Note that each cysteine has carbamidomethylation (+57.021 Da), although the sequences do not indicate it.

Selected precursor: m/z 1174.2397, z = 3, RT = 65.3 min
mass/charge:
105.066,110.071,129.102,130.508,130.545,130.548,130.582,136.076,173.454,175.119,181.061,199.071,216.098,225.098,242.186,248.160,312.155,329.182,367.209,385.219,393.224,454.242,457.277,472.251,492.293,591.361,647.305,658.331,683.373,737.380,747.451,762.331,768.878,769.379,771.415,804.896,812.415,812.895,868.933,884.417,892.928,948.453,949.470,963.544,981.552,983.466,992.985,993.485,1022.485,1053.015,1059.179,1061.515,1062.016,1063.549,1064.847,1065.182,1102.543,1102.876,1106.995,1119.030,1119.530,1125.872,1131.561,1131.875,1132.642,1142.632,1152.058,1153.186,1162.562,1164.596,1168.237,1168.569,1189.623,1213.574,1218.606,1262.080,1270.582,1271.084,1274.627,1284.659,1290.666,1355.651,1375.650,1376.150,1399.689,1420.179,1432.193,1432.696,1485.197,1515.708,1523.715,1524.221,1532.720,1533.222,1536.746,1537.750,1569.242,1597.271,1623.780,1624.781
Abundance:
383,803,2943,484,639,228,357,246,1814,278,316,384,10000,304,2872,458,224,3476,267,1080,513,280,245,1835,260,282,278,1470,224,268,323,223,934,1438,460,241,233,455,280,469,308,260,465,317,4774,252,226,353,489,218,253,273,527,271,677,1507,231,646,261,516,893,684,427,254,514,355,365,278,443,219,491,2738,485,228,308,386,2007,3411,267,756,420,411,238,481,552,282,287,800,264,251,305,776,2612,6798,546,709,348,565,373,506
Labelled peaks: 248.160 y2 | 385.219 y3 | 472.251 y4 | 658.331 y5 | 771.415 y6 | 981.552 y8 | 1284.659 y11 | 1399.689 y12 | 1536.746 y13 | 768.878 y13(2+) | 1623.780 y14 | 868.933 y15(2+) | 1152.058 y19(2+) | 1532.720 y25(2+) | 1064.847 y26(3+) | 1102.543 y27(3+) | 216.098 b2 | 329.182 b3 | 457.277 b4 | 683.373 b6 | 812.415 b7 | 1218.606 b10 | 892.928 b14(2+) | 949.470 b15(2+) | 992.985 b16(2+) | 1061.515 b17(2+) | 1119.030 b18(2+) | 1270.582 b21(2+) | 1375.650 b23(2+) | 1432.193 b24(2+) | 129.102 y1-H2O | 367.209 y3-H2O | 454.242 y4-H2O | 963.544 y8-H2O | 1523.715 y25-H2O(2+) | 199.071 b2-NH3 | 312.155 b3-NH3 | 884.417 b14-NH3(2+) | 1262.080 b21-NH3(2+) | 1168.237 prec-H2O(3+) | 1168.569 prec-NH3(3+) | 225.098 int(SH) | 242.186 int(IK) | 647.305 int(PEEYK) | 762.331 int(PEEYKD) | 110.071 imm. H | 136.076 imm. Y | 769.379 y13(2+)+i | 993.485 b16(2+)+i | 1062.016 b17(2+)+i | 1065.182 y26(3+)+i | 1102.876 y27(3+)+i | 1119.530 b18(2+)+i | 1271.084 b21(2+)+i | 1376.150 b23(2+)+i | 1432.696 b24(2+)+i | 1524.221 y25-H2O(2+)+i | 1533.222 y25(2+)+i | 1537.750 y13+i | 1624.781 y14+i
Best hit: SQIKPEEYKDFYQQISHDSTDPLLWSHTK
Reliability: very high
Calculated mass: 3519.6947 Da | Error: +0.7 ppm | Share of listed intensity explained: 82% | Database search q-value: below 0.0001 | Protein's organism: Sulfurospirillum multivorans | Order not fixed by the main ion series: S1-Q2, P5-E6, Y8-D10, F11-Q14, S19-D21, P22-L23, T28-K29

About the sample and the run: The study's record names Sulfurospirillum multivorans and Sulfurospirillum cavolei NBRC 109482. Recorded for this sample: material: cells; extract: crude extract, short SDS gel cleanup. Enzyme: trypsin. MS2 spectra: HCD, acquired on Orbitrap Fusion.